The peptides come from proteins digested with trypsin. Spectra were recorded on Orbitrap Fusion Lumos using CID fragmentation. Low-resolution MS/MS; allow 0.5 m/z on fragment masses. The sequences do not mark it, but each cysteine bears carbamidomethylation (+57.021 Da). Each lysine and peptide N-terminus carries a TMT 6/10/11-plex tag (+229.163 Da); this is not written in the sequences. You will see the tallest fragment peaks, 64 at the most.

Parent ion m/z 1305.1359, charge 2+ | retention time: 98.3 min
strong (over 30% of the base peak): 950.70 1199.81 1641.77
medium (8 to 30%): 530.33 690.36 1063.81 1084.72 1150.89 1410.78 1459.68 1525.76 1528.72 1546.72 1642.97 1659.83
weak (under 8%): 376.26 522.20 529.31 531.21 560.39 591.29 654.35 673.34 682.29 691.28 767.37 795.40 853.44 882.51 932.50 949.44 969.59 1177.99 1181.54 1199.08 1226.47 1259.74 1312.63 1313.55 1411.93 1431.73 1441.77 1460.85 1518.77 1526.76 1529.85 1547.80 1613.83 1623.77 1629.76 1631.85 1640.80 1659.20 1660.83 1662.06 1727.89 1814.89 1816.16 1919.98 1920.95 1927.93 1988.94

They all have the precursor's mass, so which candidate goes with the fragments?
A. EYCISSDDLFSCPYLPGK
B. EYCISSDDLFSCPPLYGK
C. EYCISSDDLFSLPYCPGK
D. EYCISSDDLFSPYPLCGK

The answer is C. b and y ions with a match: 20 for A, 19 for B, 25 for C and 19 for D.

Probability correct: 99%
Fragment annotation: y1+ 376.26, b2+ 522.20, y3+ 530.33, y3+ M+1 531.21, a3+ 654.35, b3+ 682.29, y4+ 690.36, y4+ M+1 691.28, b4+ 795.40, y5+ 853.44, b5+ 882.51, y6+ 950.70, b6+ 969.59, y7+ 1063.81, b7+ 1084.72, y8+ 1150.89, b8-H2O+ 1181.54, b8+ 1199.81, b9+ 1312.63, b9+ M+1 1313.55, y10+ 1410.78, y10+ M+1 1411.93, a10+ 1431.73, b10+ 1459.68, b10+ M+1 1460.85, y11+ 1525.76, y11+ M+1 1526.76, b11-H2O+ 1528.72, b11-H2O+ M+1 1529.85, b11+ 1546.72, b11+ M+1 1547.80, a12+ 1631.85, y12+ 1640.80, b12-H2O+ 1641.77, b12+ 1659.83, b12+ M+1 1660.83, y13+ 1727.89, y14+ 1814.89, b14+ 1919.98, b14+ M+1 1920.95